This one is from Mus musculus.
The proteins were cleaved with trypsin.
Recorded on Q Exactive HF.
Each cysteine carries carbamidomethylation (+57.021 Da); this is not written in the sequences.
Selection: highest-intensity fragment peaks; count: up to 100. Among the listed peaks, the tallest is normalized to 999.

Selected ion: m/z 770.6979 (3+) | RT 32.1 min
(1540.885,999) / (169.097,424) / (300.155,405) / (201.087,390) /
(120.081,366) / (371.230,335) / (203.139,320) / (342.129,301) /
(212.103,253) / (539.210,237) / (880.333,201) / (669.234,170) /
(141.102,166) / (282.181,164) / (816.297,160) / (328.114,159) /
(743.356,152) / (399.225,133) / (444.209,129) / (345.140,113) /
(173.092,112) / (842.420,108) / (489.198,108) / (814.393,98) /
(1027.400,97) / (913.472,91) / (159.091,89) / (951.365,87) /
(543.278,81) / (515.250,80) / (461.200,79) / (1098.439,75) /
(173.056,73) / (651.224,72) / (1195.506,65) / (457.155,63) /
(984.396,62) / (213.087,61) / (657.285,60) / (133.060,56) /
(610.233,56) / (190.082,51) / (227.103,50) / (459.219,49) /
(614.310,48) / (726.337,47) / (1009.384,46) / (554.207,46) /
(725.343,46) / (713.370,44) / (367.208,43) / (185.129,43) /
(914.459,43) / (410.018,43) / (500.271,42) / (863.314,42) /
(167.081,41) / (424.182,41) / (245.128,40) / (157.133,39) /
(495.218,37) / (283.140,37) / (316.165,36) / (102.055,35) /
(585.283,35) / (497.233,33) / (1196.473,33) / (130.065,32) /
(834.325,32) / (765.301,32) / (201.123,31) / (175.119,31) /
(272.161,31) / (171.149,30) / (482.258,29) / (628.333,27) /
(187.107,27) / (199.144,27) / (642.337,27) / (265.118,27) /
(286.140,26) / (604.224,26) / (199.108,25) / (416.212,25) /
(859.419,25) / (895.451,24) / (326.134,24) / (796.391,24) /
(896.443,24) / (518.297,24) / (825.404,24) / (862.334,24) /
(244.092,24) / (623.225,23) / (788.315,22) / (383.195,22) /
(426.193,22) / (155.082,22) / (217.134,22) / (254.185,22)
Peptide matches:
#1 AEVVTQDVAPNPDDPEDFPALA (secure)
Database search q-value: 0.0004
Annotated peaks: y2 at 203.14; y4 at 371.23; y5 at 518.30; y8 at 859.42; b2 at 201.09; b3 at 300.16; b4 at 399.23; b5 at 500.27; b6 at 628.33; b7 at 743.36; b8 at 842.42; y2-H2O at 185.13; b5-H2O at 482.26; b7-H2O at 725.34; b7-NH3 at 726.34; b8-NH3 at 825.40; b9-H2O at 895.45; b9-NH3 at 896.44; a2 at 173.09; a3 at 272.16; int(PAL) at 282.18; int(APN) at 283.14; int(DVA) at 286.14; int(FPA) at 316.17; int(PDD) at 328.11; int(DPE) at 342.13; int(TQD) at 345.14; int(PNPD) at 424.18; int(VTQD) at 444.21; int(DDPE) at 457.16; int(PEDF) at 489.20; int(PNPDD) at 539.21; int(PDDPE) at 554.21; int(PEDFPA) at 657.29; int(PDDPED) at 669.23; Imm-E at 102.06; Imm-F at 120.08